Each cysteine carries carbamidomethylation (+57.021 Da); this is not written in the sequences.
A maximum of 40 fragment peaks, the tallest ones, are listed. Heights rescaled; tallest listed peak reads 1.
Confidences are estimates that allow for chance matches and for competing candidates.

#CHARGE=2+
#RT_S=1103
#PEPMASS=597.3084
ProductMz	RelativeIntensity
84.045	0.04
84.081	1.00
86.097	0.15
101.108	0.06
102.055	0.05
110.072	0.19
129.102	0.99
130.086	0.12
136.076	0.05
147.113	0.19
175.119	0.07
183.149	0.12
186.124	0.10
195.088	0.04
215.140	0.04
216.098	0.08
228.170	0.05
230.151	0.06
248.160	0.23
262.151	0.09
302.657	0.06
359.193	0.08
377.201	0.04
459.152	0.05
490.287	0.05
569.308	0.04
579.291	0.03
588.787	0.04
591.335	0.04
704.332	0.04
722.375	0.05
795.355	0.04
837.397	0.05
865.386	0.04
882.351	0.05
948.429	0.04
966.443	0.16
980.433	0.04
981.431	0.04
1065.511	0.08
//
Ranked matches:
1. KVEDMTLETK: almost certain
Mods: none
Calculated mass: 1192.6009 Da
Mass error: +1.1 ppm
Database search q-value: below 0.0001
Species: Echinococcus multilocularis
Stretches of unproven order: none
Fragment assignments: {"imm(E-H2O)": 84.045, "imm(K-NH3)": 84.081, "imm(L/I)": 86.097, "a1": 101.108, "imm(E)": 102.055, "y1-H2O": 129.102, "y1-NH3": 130.086, "y1": 147.113, "b2": 228.170, "y2-H2O": 230.151, "y2": 248.160, "y3-H2O": 359.193, "y3": 377.201, "y4": 490.287, "y5": 591.335, "b6": 704.332, "y6": 722.375, "y7": 837.397, "y8-H2O": 948.429, "y8": 966.443, "y9": 1065.511}

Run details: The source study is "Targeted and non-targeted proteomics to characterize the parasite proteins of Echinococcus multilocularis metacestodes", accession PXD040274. Sample organism: Echinococcus multilocularis. Sample details: material: metacestode vesicle tissue; method: nanoLC C18, Q Exactive, data-dependent label-free. Digestion: trypsin. Precursors were fragmented using HCD.